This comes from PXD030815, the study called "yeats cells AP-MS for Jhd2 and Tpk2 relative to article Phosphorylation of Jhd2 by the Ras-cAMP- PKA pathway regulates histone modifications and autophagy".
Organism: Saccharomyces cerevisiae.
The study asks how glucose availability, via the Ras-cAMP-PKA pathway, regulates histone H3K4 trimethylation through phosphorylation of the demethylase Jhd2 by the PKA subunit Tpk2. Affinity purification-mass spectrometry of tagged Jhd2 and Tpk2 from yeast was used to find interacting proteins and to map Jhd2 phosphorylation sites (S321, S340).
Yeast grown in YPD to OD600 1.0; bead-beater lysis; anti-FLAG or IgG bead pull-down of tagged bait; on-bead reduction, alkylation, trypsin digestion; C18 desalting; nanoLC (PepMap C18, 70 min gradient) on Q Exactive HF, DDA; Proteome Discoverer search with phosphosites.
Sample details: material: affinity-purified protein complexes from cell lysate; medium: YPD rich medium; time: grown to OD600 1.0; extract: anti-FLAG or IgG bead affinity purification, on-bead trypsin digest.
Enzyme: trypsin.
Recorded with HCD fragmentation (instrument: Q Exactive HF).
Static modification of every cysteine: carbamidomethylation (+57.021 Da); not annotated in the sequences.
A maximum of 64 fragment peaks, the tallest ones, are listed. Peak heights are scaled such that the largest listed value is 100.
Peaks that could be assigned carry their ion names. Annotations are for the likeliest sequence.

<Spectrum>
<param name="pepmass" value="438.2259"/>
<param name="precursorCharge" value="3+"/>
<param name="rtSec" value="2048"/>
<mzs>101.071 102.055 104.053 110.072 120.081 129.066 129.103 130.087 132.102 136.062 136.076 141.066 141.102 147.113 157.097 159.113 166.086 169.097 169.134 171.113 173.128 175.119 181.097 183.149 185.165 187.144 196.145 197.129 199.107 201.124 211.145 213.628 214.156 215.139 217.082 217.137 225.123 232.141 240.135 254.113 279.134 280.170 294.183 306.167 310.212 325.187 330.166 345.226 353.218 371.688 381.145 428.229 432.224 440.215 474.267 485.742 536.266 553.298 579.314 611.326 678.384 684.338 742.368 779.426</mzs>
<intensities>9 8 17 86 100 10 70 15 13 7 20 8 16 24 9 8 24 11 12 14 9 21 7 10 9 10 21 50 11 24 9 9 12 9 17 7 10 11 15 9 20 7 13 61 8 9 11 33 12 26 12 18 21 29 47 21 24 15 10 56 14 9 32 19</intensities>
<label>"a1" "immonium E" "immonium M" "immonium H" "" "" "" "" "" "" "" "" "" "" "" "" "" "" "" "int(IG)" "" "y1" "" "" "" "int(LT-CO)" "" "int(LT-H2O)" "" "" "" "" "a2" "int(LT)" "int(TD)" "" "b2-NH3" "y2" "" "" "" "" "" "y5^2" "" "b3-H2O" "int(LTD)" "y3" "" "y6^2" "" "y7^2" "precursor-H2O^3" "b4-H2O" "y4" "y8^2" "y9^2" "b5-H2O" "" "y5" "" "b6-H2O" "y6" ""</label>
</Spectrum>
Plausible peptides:
#1 QLTDIMHEIGR (prob. 0.99)
Chemical formula: C55H93N17O18S; Error: -3.5 ppm; Bonds covered: 9 of 10; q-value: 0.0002; Species: Saccharomyces cerevisiae; Precursor neutral mass: 1311.656 Da